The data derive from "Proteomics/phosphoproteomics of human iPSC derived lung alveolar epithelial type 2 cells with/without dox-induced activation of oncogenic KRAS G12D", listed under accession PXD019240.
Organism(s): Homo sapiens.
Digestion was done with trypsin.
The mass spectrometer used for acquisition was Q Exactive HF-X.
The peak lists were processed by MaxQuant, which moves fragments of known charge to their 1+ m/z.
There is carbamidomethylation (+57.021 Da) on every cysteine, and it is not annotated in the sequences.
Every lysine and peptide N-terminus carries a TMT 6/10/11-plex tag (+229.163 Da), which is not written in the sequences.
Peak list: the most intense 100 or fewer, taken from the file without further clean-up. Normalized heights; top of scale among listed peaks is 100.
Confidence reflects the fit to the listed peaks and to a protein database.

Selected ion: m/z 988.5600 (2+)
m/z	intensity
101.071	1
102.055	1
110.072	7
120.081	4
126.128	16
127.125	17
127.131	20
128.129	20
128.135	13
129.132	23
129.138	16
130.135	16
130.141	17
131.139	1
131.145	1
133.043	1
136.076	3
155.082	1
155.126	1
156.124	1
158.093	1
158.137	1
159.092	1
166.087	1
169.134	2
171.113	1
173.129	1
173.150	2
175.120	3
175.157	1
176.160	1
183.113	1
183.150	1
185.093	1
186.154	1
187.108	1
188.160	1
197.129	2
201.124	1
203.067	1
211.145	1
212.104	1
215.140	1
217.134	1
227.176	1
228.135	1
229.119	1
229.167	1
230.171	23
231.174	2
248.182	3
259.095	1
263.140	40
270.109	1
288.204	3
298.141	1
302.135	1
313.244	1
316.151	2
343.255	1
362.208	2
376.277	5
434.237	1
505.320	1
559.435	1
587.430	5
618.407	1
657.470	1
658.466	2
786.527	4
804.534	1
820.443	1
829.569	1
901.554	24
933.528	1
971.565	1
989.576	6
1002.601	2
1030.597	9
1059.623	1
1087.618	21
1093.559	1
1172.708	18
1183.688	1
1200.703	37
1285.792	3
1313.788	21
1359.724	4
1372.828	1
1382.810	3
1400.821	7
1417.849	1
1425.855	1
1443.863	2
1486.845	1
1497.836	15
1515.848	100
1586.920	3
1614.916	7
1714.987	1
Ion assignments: 166.087 y1, 263.140 y2, 362.208 y3, 587.430 b1, 658.466 b2, 786.527 b3, 901.554 b4, 1030.597 b5, 1087.618 b6, 1200.703 b7, 1313.788 b8, 1400.821 b9, 1515.848 b10, 1614.916 b11, 1382.810 b9-H2O, 1497.836 b10-H2O, 559.435 a1, 1002.601 a5, 1059.623 a6, 1172.708 a7, 1285.792 a8, 1372.828 a9, 1586.920 a11, 169.134 int. VP-CO, 171.113 int. GL, 173.129 int. LS-CO, 183.113 int. LS-H2O, 197.129 int. VP, 201.124 int. LS, 203.067 int. SD, 227.176 int. LL, 298.141 int. LSD-H2O, 302.135 int. SDV, 316.151 int. LSD, 101.071 Imm-Q, 102.055 Imm-E, 120.081 Imm-F, 230.171 intact tag, 126.128 reporter ion, 127.125 reporter ion, 127.131 reporter ion, 128.129 reporter ion, 128.135 reporter ion, 129.132 reporter ion, 129.138 reporter ion, 130.135 reporter ion, 130.141 reporter ion, 131.139 reporter ion, 131.145 reporter ion, 231.174 intact tag 13C
Peptide matches:
#1 KAQDEGLLSDVVPF | confident
Precursor mass error: +1.1 ppm
Share of listed intensity explained: 88%
Protein: Trifunctional enzyme subunit beta, mitochondrial (HADHB, P55084)
Location: 254-267
Observed mass: 1975.105 Da
Residues whose order the peaks leave open: none